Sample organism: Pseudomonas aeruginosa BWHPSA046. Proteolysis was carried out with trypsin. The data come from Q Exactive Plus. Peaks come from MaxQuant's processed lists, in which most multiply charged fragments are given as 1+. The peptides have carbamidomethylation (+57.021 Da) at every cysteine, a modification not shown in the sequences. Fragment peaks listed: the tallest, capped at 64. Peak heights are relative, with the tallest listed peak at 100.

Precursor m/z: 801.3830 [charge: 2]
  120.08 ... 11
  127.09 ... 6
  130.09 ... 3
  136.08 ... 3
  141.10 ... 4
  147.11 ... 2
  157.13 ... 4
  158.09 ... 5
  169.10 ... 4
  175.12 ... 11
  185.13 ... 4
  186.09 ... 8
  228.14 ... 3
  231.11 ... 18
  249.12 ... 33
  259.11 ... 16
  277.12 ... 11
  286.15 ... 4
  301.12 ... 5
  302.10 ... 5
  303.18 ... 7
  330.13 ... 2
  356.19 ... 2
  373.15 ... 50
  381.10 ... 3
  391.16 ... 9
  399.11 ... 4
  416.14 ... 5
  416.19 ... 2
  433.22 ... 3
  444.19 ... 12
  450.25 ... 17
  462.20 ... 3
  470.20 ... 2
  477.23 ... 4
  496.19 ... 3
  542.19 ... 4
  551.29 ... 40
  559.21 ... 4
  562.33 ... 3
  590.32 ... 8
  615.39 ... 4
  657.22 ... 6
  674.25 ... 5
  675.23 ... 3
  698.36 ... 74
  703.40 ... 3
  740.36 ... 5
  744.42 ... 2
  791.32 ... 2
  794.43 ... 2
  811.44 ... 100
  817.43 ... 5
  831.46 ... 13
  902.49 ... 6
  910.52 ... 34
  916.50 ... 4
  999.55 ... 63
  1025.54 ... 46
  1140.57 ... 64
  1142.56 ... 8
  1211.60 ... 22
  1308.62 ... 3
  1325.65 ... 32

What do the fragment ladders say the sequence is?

The precursor ion (m/z 801.3830, charge 2+) has a neutral mass of 1600.751 Da.

y-ion series, C-terminus onward, starting at 19.018 (water plus a proton):
y1 175.12: +156.10 = R
y2 303.18: +128.06 = Q
y3 450.25: +147.07 = F
y4 551.29: +101.04 = T
y5 698.36: +147.07 = F
y6 811.44: +113.08 = L/I
y7 910.52: +99.08 = V
y8 1025.54: +115.02 = D
y9 1140.57: +115.03 = D
y10 1211.60: +71.03 = A
y11 1325.65: +114.05 = N
Remaining mass between the last y ion and MH+: 276.11 = perhaps E + F (order unknown)

Start at 1.007 (a proton) and follow the b series from the N-terminus:
b2 277.12: +276.11 = perhaps E + F (order unknown)
b3 391.16: +114.04 = N
b4 462.20: +71.04 = A
b? 791.32: +329.12 = a gap, left open

Combined: (276.11 Da)NADDVLFTFQR. These steps give only the mass of each gap. Read L as L or I.

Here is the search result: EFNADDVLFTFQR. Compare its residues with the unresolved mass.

- EF: calculated 276.111, observed 276.11
Peptide mass: 1600.752 Da (calculated).

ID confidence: 0.99
Matched peaks:
ion	m/z
imm. F	120.08
y1-NH3	158.09
y1	175.12
int NA	186.09
a2	249.12
b2-H2O	259.11
b2	277.12
y2-NH3	286.15
int NAD	301.12
int ADD	302.10
y2	303.18
int DDV	330.13
b3-H2O	373.15
b3	391.16
int NADD	416.14
y3-NH3	433.22
b4-H2O	444.19
y3	450.25
b4	462.20
y4	551.29
b5-H2O	559.21
b6-H2O	674.25
y5	698.36
b7	791.32
y6	811.44
y7	910.52
y8	1025.54
y9	1140.57
y10	1211.60
y11-NH3	1308.62
y11	1325.65